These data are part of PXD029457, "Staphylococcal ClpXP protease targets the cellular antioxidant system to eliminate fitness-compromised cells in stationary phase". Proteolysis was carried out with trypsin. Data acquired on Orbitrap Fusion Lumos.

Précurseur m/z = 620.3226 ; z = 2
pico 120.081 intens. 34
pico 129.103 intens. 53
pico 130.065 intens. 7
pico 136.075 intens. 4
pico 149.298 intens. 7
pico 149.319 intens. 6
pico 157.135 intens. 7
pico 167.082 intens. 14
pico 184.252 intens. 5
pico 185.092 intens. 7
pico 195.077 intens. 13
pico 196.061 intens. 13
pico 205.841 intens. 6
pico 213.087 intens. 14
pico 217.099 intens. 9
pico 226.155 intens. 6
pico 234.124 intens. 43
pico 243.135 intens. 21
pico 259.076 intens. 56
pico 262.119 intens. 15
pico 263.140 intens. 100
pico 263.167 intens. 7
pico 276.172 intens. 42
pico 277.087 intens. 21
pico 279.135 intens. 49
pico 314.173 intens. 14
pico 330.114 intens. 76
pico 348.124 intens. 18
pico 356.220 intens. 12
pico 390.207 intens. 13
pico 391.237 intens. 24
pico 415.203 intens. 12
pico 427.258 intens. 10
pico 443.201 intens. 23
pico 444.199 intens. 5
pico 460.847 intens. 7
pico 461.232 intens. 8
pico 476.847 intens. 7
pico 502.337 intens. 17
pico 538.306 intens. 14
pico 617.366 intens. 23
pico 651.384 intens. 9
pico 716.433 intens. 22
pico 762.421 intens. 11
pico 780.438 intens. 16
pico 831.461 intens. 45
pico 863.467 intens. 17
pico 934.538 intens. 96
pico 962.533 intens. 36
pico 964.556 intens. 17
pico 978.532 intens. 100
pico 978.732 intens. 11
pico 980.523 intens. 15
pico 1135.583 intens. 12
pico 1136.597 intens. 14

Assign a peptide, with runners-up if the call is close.
NFFDVDTIIR
Confidence in the match: almost certain, 99%

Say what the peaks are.
mz,ion
120.081,F immonium
234.124,a2
262.119,b2
502.337,y4
617.366,y5
716.433,y6
831.461,y7
978.532,y8